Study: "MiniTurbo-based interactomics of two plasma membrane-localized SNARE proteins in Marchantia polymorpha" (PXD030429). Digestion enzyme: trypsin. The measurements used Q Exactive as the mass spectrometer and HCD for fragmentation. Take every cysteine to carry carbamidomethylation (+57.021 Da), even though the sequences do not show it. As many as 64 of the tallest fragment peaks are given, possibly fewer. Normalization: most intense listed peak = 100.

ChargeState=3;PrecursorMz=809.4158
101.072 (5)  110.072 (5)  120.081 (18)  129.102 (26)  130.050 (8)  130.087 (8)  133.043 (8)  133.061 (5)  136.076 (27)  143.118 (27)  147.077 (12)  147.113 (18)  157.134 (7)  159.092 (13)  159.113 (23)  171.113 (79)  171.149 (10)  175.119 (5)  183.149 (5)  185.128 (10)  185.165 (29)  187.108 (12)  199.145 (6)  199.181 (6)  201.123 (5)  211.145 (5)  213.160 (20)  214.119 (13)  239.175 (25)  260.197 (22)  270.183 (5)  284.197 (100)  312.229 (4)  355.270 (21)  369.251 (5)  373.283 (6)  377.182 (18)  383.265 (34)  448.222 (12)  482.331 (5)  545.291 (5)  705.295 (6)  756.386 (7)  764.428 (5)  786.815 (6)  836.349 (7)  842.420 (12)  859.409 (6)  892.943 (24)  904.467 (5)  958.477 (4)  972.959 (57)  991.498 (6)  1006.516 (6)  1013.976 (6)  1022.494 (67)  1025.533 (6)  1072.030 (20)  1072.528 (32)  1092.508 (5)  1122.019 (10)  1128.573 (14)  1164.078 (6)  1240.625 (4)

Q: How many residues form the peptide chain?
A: It contains 22 residues.

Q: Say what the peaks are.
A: 147.113 is y1 +K, 260.197 is y2 +I, 373.283 is y3 +I, 764.428 is y6 +NNY, 1025.533 is y9 +GGF, 756.386 is y13++, 842.420 is y15++ +GD, 892.943 is y16++ +T, 972.959 is y17++ +C, 1022.494 is y18++ +V, 1072.030 is y19++ +V, 1164.078 is y21++ +AL, 171.113 is b2 +VA, 284.197 is b3 +L, 383.265 is b4 +V, 482.331 is b5 +V, 1128.573 is b11, 129.102 is y1-H2O, 130.087 is y1-NH3, 355.270 is y3-H2O, 1013.976 is y18-NH3++, 143.118 is a2, 157.134 is internal AL-CO, 171.149 is internal VV-CO, 185.128 is internal AL, 185.165 is internal LV-CO, 199.145 is internal VV, 213.160 is internal LV, 312.229 is internal LVV, 120.081 is Imm-F, 133.043 is Imm-C(cam), 136.076 is Imm-Y, 1072.528 is y19++ isotope

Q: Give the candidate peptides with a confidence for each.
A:
1. VALVVCTGDRGLCGGFNNYIIK [firm, 99%]

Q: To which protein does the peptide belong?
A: F-ATPase gamma subunit (Mp_5g19870, A0AAF6BK76), residues 138 to 159 (not unique: other genes encoding it, 1).

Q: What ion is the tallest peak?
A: m/z 284.197 is due to b3, that is, the first 3 residues (VAL), charge 1+.